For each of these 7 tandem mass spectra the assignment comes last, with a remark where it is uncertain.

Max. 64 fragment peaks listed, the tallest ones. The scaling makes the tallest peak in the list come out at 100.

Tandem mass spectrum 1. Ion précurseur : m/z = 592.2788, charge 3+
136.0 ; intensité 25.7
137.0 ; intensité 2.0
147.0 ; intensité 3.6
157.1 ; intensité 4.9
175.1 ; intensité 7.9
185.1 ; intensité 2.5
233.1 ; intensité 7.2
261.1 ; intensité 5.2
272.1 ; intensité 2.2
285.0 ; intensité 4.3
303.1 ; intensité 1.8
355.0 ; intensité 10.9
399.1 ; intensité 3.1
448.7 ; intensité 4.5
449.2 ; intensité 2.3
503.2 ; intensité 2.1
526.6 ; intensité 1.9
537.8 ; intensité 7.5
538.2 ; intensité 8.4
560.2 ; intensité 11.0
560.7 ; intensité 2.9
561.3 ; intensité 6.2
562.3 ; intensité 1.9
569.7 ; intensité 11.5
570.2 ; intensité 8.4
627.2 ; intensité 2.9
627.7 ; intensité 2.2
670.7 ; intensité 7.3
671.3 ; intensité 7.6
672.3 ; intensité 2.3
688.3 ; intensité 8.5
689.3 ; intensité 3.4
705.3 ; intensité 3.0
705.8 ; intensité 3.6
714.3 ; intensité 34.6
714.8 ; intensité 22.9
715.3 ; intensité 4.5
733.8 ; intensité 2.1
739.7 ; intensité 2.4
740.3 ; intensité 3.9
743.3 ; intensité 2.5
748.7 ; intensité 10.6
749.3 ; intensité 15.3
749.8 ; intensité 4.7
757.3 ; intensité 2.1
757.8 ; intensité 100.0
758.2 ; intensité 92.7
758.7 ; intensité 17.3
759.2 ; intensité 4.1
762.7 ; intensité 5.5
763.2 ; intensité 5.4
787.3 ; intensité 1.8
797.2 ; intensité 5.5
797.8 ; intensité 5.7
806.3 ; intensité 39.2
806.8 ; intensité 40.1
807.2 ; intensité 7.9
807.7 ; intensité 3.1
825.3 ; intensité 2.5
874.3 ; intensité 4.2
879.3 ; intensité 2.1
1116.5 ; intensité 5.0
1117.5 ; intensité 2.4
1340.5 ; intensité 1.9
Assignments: 175.1 = y1; 303.1 = y2; 503.2 = y4; 560.2 = y5; 688.3 = y6; 787.3 = y7; 874.3 = y8; 1116.5 = y10; 627.2 = y11++; 1340.5 = y12; 670.7 = y12++; 714.3 = y13++; 757.8 = y14++; 806.8 = y15++; 261.1 = b2; 157.1 = y1-H2O; 399.1 = y3-NH3; 748.7 = y14-H2O++; 233.1 = a2; 136.0 = immonium Y; 689.3 = y6 isotope; 1117.5 = y10 isotope
Interpretation: YPSSSDLESVQGSLQR + a sodium ion in place of a proton (+21.982 Da) (site open)
Confidence in the match: 90%
Protein match: Phycobilisome protein (Tery_0983, Q117G1)
Residues: 18-33
Measured neutral mass: 1773.815 Da

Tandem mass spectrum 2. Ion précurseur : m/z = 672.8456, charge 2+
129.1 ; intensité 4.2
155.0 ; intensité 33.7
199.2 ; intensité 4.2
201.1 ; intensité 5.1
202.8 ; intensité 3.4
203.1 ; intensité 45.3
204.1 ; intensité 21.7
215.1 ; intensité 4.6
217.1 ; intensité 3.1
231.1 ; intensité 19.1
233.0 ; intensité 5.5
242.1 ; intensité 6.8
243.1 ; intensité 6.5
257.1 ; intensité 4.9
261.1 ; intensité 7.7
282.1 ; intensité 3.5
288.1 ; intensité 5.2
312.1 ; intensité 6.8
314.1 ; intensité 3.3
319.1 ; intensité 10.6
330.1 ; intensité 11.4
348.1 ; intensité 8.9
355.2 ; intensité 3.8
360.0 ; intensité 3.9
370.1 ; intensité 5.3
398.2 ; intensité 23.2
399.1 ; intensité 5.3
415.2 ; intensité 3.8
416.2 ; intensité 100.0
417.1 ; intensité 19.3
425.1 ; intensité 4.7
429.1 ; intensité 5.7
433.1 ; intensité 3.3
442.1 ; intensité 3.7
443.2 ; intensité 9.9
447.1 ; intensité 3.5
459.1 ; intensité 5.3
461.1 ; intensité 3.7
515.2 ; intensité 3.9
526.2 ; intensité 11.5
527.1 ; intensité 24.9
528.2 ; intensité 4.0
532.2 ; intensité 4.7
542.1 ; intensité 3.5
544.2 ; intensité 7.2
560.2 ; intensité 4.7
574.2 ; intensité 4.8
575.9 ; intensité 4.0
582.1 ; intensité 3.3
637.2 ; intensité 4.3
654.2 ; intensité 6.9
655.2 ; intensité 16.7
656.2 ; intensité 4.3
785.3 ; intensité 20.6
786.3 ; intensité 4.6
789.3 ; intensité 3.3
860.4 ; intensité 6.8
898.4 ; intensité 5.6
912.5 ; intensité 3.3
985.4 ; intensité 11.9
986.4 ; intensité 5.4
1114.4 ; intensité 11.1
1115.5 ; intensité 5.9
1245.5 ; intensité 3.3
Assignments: 204.1 = y2; 319.1 = y3; 416.2 = y4; 544.2 = y5; 785.3 = y7; 898.4 = y8; 985.4 = y9; 1114.4 = y10; 1245.5 = y11; 231.1 = b2; 360.0 = b3; 447.1 = b4; 560.2 = b5; 129.1 = y1-H2O; 398.2 = y4-H2O; 526.2 = y5-H2O; 527.1 = y5-NH3; 654.2 = y6-H2O; 429.1 = b4-H2O; 542.1 = b5-H2O; 203.1 = a2; 532.2 = a5; 655.2 = b6-H2O or y6-NH3; 417.1 = y4 isotope; 528.2 = y5-NH3 isotope; 786.3 = y7 isotope; 986.4 = y9 isotope; 1115.5 = y10 isotope
Interpretation: VMESLIQQPN(deam)GK
Confidence in the match: 98%
Precursor mass error: +0.9 ppm
Intensity explained: 66%
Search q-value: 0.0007
Protein match: Carboxysome assembly protein CcmM (Tery_3849, Q10XY3)
Residues: 536-547
Measured neutral mass: 1343.677 Da

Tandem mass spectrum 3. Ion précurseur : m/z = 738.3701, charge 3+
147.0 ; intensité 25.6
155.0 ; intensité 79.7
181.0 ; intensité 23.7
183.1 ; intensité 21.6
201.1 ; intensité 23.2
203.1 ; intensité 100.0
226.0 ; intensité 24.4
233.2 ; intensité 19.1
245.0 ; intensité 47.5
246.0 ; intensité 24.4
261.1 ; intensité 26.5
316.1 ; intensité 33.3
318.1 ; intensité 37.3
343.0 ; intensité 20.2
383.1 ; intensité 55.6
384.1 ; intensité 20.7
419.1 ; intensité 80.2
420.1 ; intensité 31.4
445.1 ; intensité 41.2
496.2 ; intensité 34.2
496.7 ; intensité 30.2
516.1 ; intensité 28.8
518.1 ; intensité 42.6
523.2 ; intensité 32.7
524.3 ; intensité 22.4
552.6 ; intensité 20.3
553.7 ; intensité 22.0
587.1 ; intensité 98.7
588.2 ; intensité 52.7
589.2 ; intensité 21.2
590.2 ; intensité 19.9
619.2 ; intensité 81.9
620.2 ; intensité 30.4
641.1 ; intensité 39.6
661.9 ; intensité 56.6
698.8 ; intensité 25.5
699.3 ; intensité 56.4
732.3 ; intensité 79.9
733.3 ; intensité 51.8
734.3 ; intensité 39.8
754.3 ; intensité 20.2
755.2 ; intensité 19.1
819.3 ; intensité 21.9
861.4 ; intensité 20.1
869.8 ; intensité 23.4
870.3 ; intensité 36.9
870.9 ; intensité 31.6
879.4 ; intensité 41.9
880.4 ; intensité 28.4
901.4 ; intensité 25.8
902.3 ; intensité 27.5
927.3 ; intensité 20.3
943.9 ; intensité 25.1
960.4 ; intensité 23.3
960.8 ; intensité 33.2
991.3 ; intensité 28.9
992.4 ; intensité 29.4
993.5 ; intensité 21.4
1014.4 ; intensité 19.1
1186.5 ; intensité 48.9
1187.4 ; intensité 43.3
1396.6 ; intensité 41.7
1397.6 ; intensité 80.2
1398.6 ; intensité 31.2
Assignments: 147.0 = y1; 261.1 = y2; 318.1 = y3; 419.1 = y4; 518.1 = y5; 619.2 = y6; 732.3 = y7; 879.4 = y8; 496.7 = y9++; 1186.5 = y11; 1396.6 = y13; 699.3 = y13++; 870.3 = y17++; 943.9 = y18++; 203.1 = a2; 992.4 = y9 or y19++; 420.1 = y4 isotope; 620.2 = y6 isotope; 880.4 = y8 isotope; 1187.4 = y11 isotope
Interpretation: VMPM(ox)AEAAPLGDLFITVTGNK plus a sodium ion in place of a proton (+21.982 Da), site not determined
Confidence in the match: 65%
Next best: VM(ox)PMAEAAPLGDLFITVTGNK and a sodium ion in place of a proton (+21.982 Da), position not fixed by the fragments, 25%
Protein match: Adenosylhomocysteinase (ahcY, Q111K6)
Residues: 260-280
Measured neutral mass: 2212.088 Da

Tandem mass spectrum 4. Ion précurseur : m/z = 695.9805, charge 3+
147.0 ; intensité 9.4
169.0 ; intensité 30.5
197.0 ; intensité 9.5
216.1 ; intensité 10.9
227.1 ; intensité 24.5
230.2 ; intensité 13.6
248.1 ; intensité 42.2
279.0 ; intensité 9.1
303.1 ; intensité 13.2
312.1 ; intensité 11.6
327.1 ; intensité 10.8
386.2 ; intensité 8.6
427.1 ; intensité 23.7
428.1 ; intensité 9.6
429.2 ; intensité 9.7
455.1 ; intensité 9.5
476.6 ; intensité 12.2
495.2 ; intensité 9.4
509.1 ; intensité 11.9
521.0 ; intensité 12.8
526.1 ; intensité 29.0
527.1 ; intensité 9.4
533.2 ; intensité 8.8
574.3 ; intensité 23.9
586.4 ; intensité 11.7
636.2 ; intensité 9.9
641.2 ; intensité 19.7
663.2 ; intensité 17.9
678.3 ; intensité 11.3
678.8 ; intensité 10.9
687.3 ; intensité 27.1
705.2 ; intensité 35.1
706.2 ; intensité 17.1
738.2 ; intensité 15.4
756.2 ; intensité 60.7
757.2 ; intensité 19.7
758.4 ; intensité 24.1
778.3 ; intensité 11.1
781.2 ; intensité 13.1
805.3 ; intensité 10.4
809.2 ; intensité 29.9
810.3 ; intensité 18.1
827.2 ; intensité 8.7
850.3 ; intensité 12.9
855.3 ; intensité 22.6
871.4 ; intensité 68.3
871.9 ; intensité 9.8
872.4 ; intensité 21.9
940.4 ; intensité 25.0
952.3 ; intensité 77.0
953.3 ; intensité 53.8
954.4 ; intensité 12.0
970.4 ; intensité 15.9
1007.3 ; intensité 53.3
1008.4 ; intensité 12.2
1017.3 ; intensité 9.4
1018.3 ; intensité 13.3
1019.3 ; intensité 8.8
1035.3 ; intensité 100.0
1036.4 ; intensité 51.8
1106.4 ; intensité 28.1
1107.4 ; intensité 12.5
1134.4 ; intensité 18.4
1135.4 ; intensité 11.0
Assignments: 147.0 = y1; 248.1 = y2; 526.1 = y4; 641.2 = y5; 756.2 = y6; 855.3 = y7; 952.3 = y8; 476.6 = y8++; 871.9 = y15++; 1035.3 = b10; 1134.4 = b11; 781.2 = b15++; 970.4 = b18++; 738.2 = y6-H2O; 169.0 = b2-NH3; 327.1 = b4-NH3; 1017.3 = b10-H2O; 509.1 = b10-H2O++ or y4-NH3; 527.1 = y4 isotope; 757.2 = y6 isotope; 953.3 = y8 isotope; 1036.4 = b10 isotope; 1135.4 = b11 isotope
Interpretation: ANSASQVEPEVPVDDYDTK with a sodium ion in place of a proton (+21.982 Da) (unlocalised)
Confidence in the match: 90%
Protein match: Rho termination factor-like (Tery_0149, Q11A30)
Residues: 100-118
Measured neutral mass: 2084.920 Da

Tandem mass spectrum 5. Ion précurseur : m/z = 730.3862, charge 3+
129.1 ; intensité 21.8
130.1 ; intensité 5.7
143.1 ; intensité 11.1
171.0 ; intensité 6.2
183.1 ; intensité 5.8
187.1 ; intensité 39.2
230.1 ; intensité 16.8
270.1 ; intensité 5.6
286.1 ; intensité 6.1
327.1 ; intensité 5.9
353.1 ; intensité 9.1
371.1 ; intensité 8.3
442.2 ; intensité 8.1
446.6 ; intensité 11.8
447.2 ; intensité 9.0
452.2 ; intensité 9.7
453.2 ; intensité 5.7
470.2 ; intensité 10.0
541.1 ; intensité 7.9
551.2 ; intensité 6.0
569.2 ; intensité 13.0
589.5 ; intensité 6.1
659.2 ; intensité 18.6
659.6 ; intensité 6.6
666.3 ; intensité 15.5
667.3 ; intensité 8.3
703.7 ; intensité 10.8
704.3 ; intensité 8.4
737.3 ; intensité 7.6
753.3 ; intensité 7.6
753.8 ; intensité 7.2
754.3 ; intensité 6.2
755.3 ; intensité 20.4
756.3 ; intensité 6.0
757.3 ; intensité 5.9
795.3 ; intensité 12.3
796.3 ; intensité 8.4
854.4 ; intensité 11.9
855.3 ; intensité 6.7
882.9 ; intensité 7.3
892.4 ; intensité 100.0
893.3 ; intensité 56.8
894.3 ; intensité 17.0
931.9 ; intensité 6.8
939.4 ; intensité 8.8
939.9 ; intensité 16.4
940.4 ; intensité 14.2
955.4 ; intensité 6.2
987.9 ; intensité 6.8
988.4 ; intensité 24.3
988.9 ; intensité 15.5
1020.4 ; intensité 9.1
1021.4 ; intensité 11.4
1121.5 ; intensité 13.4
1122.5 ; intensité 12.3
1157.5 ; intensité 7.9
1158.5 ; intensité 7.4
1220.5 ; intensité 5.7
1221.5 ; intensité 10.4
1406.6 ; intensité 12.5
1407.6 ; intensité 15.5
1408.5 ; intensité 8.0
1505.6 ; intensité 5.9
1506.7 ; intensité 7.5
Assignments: 452.2 = y3; 666.3 = y5; 795.3 = y6; 892.4 = y7; 446.6 = y7++; 1020.4 = y8; 1121.5 = y9; 1220.5 = y10; 1406.6 = y12; 703.7 = y12++; 569.2 = y15+++; 939.9 = y17++; 988.4 = y18++; 659.2 = y18+++; 1506.7 = b15-NH3; 187.1 = a2; 755.3 = a8; 667.3 = y5 isotope; 893.3 = y7 isotope
Interpretation: TLPN(deam)GTVVGEVTKPETINYR
Confidence in the match: 75%
Next best: TLPNGTVVGEVTKPETIN(deam)YR, 15%
Protein match: DNA-directed RNA polymerase subunit gamma (rpoC1, Q110H2)
Residues: 28-47
Measured neutral mass: 2188.137 Da

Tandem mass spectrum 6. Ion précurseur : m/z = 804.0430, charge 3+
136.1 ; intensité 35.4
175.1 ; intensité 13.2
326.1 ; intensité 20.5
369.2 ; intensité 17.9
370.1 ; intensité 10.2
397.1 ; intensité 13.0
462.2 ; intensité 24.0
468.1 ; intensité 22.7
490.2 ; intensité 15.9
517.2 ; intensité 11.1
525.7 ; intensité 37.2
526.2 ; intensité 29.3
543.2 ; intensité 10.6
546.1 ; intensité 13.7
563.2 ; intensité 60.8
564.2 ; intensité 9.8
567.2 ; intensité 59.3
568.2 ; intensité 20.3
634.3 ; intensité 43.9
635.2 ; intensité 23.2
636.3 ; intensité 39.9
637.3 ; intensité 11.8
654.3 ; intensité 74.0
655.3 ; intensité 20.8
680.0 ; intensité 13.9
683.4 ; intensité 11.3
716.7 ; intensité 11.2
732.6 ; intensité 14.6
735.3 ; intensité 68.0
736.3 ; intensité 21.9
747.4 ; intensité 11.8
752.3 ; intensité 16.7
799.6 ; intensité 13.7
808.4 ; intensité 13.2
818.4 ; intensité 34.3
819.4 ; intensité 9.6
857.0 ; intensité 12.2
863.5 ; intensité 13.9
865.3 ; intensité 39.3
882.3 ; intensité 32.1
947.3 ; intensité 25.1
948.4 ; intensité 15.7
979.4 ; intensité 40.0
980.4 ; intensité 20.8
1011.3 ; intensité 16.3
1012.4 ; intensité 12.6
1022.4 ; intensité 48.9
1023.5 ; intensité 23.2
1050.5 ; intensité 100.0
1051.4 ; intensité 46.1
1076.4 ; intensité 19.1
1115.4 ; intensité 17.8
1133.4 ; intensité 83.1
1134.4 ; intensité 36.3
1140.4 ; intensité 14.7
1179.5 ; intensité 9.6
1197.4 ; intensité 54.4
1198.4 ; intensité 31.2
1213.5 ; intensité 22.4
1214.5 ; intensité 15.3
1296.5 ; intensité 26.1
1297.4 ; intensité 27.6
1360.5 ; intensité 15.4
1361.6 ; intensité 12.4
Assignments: 175.1 = y1; 462.2 = y3; 563.2 = y4; 634.3 = y5; 735.3 = y6; 882.3 = y7; 1011.3 = y8; 1140.4 = y9; 1197.4 = y10; 1360.5 = y11; 716.7 = y12++; 369.2 = b3; 468.1 = b4; 567.2 = b5; 654.3 = b6; 808.4 = b8; 865.3 = b9; 979.4 = b10; 490.2 = b10++; 1050.5 = b11; 525.7 = b11++; 1213.5 = b12; 546.1 = y4-NH3; 1179.5 = y10-H2O; 517.2 = b11-NH3++ or b11-H2O++; 636.3 = b13++ or b6-H2O; 136.1 = immonium Y; 564.2 = y4 isotope; 568.2 = b5 isotope; 635.2 = y5 isotope; 655.3 = b6 isotope; 736.3 = y6 isotope; 980.4 = b10 isotope; 1012.4 = y8 isotope; 1051.4 = b11 isotope; 1198.4 = y10 isotope; 1214.5 = b12 isotope; 1361.6 = y11 isotope
Interpretation: RPDVVSPGGNAYGEEM(ox)TATC(pam)LR
Confidence in the match: 75%
Measured neutral mass: 2409.107 Da

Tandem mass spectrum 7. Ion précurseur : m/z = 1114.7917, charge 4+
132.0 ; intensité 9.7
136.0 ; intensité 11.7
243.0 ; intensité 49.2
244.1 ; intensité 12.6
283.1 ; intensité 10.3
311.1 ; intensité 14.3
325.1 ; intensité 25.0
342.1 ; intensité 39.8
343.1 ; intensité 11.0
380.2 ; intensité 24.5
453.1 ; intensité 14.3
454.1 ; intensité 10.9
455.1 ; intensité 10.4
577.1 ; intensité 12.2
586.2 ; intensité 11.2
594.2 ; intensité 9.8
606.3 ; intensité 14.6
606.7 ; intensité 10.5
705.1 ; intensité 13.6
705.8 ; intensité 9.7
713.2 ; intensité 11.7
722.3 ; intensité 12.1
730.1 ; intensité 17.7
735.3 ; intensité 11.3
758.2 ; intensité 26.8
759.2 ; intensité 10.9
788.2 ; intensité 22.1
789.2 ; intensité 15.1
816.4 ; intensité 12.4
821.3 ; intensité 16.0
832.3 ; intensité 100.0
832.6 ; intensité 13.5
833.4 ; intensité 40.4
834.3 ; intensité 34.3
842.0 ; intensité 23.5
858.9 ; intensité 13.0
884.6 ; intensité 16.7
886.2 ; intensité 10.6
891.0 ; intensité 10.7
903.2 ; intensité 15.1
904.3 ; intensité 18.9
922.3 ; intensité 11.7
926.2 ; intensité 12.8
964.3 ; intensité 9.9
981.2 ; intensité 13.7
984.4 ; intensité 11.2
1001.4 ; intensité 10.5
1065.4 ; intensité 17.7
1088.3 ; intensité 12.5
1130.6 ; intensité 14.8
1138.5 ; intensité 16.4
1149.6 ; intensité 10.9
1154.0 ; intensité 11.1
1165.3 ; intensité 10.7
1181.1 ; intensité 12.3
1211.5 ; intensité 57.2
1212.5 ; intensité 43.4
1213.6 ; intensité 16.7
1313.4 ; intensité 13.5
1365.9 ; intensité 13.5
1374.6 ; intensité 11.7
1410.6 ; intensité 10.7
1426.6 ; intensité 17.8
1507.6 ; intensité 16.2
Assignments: 735.3 = y6; 832.3 = y7; 1211.5 = y11; 606.3 = y11++; 1426.6 = y13; 1138.5 = y20++; 816.4 = y22+++; 1374.6 = y25++; 243.0 = b2; 342.1 = b3; 758.2 = b7; 325.1 = b3-NH3; 903.2 = b8-H2O; 904.3 = b8-NH3; 1001.4 = b9-NH3; 136.0 = immonium Y; 759.2 = b7 isotope; 1212.5 = y11 isotope
Interpretation: NQVTEGEYPVQQATYNDANGEYSLMLLNTPPGKPPIYNTK at M+1
Confidence in the match: 60%
Next best: NQVTEGEYPVQQATYNDAN(deam)GEYSLMLLNTPPGKPPIYNTK, 15%; N(deam)QVTEGEYPVQQATYNDANGEYSLMLLNTPPGKPPIYNTK, 5%
Protein match: Lipoprotein (Tery_0260, Q119T0)
Residues: 43-82
Measured neutral mass: 4455.138 Da (M+1 peak)

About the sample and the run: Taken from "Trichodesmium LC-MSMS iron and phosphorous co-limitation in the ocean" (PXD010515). The sample was obtained from Trichodesmium erythraeum IMS101. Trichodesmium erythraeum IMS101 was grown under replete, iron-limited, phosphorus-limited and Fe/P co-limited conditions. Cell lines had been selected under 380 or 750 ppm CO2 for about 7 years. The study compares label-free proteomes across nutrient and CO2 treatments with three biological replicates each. Recorded for this sample: strain: IMS101. The protease here was trypsin. Instrument for these spectra: Orbitrap Fusion. Fragments were measured at unit resolution, so match them within 0.5 m/z.